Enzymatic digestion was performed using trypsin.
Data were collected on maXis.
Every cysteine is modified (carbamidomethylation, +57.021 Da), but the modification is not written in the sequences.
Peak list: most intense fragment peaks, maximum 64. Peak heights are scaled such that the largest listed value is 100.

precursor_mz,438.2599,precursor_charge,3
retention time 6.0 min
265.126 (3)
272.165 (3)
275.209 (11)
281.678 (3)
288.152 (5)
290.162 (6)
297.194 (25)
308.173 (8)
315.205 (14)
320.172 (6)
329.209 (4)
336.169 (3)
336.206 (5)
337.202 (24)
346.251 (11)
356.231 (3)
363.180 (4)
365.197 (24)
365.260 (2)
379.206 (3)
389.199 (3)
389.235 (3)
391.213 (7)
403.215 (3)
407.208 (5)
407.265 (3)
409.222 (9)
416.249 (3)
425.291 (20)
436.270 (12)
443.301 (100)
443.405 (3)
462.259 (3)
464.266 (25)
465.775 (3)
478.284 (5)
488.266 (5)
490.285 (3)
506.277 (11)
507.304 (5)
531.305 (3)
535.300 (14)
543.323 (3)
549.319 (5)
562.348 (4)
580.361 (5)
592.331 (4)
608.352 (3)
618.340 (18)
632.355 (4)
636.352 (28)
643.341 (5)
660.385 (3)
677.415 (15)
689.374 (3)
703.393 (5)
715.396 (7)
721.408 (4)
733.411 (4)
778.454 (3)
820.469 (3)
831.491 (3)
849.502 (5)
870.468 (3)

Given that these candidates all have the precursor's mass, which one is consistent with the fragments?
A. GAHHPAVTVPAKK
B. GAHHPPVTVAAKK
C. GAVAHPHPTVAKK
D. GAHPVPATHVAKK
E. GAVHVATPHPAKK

E, GAVHVATPHPAKK. Matched b and y ion counts: 5 for A, 3 for B, 3 for C, 3 for D and 14 for E.

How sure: almost certain
Ions assigned: 275.209 y2, 346.251 y3, 443.301 y4, 580.361 y5, 677.415 y6, 778.454 y7, 849.502 y8, 543.323 y10²⁺, 365.197 b4, 464.266 b5, 535.300 b6, 636.352 b7, 733.411 b8, 870.468 b9, 425.291 y4-H2O, 660.385 y6-NH3, 831.491 y8-H2O, 416.249 y8-H2O²⁺, 618.340 b7-H2O, 715.396 b8-H2O, 337.202 a4, 436.270 a5, 272.165 internal VAT, 297.194 internal PAK, 308.173 internal AVH, 336.169 internal TPH, 336.206 internal VHV, 403.215 internal PHPA, 407.208 internal ATPH, 409.222 internal HVAT, 531.305 internal PHPAK